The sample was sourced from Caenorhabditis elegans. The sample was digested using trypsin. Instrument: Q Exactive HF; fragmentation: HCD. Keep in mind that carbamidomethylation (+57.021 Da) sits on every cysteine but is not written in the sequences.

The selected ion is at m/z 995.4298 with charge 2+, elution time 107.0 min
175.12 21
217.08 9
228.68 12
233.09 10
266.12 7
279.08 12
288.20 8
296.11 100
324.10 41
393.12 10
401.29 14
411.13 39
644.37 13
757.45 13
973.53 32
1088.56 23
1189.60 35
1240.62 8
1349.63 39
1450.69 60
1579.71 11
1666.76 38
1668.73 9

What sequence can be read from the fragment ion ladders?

Precursor m/z = 995.4298, charge = 2+, neutral mass = 1988.845 Da.

y series, read from the C-terminus, starting from water plus a proton (19.018):
y1 175.12: +156.10 = R
y2 288.20: +113.08 = L/I
y3 401.29: +113.09 = L/I
y5 644.37: +243.08 = a gap, perhaps D + Q, or E + N
y6 757.45: +113.08 = L/I
y8 973.53: +216.08 = a gap, perhaps D + T, or E + S
y9 1088.56: +115.03 = D
y10 1189.60: +101.04 = T
y11 1349.63: +160.03 = C(+57.02)
y12 1450.69: +101.06 = T
y14 1666.76: +216.07 = a gap, perhaps D + T, or E + S
Remaining mass between the last y ion and MH+: 323.09 = a gap, perhaps C(+57.02) + Y

b ladder, starting at 1.007 for a proton, read from the N-terminus:
b2 324.10: +323.09 = a gap, perhaps C(+57.02) + Y
b3 411.13: +87.03 = S

Between the cleavages of b 411.13 and y 1450.69, by the precursor mass: 129.04 = E

What the steps support is <gap 323.09>SETCTD<gap 216.08>L<gap 243.08>LLR; they leave the rest open. L = Leu or Ile.

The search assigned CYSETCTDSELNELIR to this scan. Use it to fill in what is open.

- C(cam)Y: calculated 323.094, observed 323.09
- SE: calculated 216.075, observed 216.08
- NE: calculated 243.086, observed 243.08
The peptide's calculated mass is 1988.846 Da.

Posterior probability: 99%
Assigned peaks:
y1 175.12
int. SE 217.08
y2 288.20
a2 296.11
b2 324.10
b3-18 393.12
y3 401.29
b3 411.13
y5 644.37
y6 757.45
y8 973.53
y9 1088.56
y10 1189.60
y11 1349.63
y12 1450.69
y14 1666.76